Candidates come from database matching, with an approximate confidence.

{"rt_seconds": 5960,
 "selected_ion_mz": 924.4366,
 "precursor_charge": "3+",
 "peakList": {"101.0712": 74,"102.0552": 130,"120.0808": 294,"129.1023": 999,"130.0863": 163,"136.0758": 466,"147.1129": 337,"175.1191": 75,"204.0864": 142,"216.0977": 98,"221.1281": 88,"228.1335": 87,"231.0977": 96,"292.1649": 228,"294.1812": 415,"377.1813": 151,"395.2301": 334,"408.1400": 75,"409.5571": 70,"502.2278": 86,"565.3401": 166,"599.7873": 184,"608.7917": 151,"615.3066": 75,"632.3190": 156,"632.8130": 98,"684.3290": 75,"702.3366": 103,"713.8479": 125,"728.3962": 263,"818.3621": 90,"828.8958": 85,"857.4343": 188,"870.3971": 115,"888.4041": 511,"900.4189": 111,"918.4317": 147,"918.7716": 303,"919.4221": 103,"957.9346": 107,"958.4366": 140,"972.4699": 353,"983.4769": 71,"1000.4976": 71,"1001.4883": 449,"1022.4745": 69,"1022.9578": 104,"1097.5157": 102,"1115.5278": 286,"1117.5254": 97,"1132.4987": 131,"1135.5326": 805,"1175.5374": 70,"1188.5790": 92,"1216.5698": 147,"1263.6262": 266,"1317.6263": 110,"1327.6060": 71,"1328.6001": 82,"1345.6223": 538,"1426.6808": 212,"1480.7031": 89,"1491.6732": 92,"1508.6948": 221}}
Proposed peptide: ETDRLSGELNTEYKYDEYGLTFK
Match confidence: 99%
PTMs: none
Formula: C123H183N29O44
Monoisotopic mass: 2770.2974 Da
Precursor mass error: -3.4 ppm
Explained intensity: 90%
Backbone bonds with an ion: 19 of 22
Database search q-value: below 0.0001
Precursor neutral mass: 2770.288 Da
Peaks accounted for:
| m/z | ion |
|---|---|
| 102.0552 | a1 |
| 120.0808 | immonium F |
| 129.1023 | y1-H2O |
| 130.0863 | y1-NH3 |
| 136.0758 | immonium Y |
| 147.1129 | y1 |
| 216.0977 | int(NT) |
| 228.1335 | int(LN) |
| 231.0977 | b2 |
| 292.1649 | int(YK) |
| 294.1812 | y2 |
| 395.2301 | y3 |
| 408.1400 | int(YDE) |
| 502.2278 | b4 |
| 565.3401 | y5 |
| 599.7873 | b11-H2O^2+ |
| 608.7917 | b11^2+ |
| 615.3066 | b5 |
| 632.3190 | y10^2+ |
| 684.3290 | b6-H2O |
| 702.3366 | b6 |
| 713.8479 | y11^2+ |
| 728.3962 | y6 |
| 828.8958 | y13^2+ |
| 857.4343 | y7 |
| 870.3971 | b8-H2O |
| 888.4041 | b8 |
| 900.4189 | b15^2+ |
| 918.4317 | prec-H2O^3+ |
| 918.7716 | prec-NH3^3+ |
| 957.9346 | b16^2+ |
| 958.4366 | b16^2+ isotope |
| 972.4699 | y8 |
| 983.4769 | b9-H2O |
| 1001.4883 | b9 |
| 1022.4745 | b17^2+ |
| 1097.5157 | b10-H2O |
| 1115.5278 | b10 |
| 1117.5254 | y9-H2O |
| 1132.4987 | b19^2+ |
| 1135.5326 | y9 |
| 1188.5790 | a11 |
| 1216.5698 | b11 |
| 1263.6262 | y10 |
| 1317.6263 | a12 |
| 1327.6060 | b12-H2O |
| 1328.6001 | b12-NH3 |
| 1345.6223 | b12 |
| 1426.6808 | y11 |
| 1491.6732 | b13-NH3 |
| 1508.6948 | b13 |

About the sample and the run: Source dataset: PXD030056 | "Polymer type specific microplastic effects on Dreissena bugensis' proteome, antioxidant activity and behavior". The sample was sourced from Dreissena rostriformis bugensis. Digestive gland lysed in urea/thiourea/CHAPS buffer, sonicated, reduced, alkylated and trypsin-digested in solution; nano-LC on PepMap C18 (50 cm) with 170 min gradient; Q Exactive HF-X data-dependent acquisition, top 15. The proteins had been digested by trypsin. Acquisition was done on Q Exactive HF-X.